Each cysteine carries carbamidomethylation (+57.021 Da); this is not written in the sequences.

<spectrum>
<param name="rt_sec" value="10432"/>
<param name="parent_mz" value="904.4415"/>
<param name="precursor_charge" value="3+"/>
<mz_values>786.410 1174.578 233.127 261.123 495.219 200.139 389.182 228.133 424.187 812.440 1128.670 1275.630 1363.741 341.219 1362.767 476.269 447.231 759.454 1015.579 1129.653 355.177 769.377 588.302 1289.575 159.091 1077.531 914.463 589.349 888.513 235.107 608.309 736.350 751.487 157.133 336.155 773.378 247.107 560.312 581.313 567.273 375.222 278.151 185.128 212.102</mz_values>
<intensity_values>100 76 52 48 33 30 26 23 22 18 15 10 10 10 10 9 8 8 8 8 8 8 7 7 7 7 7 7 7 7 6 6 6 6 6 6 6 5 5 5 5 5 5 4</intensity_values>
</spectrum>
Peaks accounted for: 159.091 W immonium | 200.139 a2 | 212.102 internal NP | 228.133 b2 | 233.127 internal PY-CO | 235.107 internal AY | 261.123 internal PY | 336.155 internal YTA | 341.219 b3 | 355.177 internal PAW | 389.182 internal PYQ | 447.231 y4 | 560.312 y5 | 567.273 b5-NH3 | 769.377 y7-NH3 | 786.410 y7 | 914.463 y8 | 1077.531 y9 | 1174.578 y10 | 1275.630 y11
Hits:
1. NLLENPAWYTAYTPYQPEISQGR 90%
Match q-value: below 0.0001
Taxon: Pseudomonas aeruginosa
Measured neutral mass: 2710.303 Da
Stretches of unproven order: N1-L2, E4-Y12, P17-E18, S20-R23

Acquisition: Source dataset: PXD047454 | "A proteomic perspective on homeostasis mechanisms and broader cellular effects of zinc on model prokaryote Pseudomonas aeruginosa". The sample originates from Pseudomonas aeruginosa PAO1. Conditions of this sample: material: cells; medium: M9 minimal medium; time: 16 h (mid-log phase). Proteins were proteolysed with trypsin. Instrument: Q Exactive.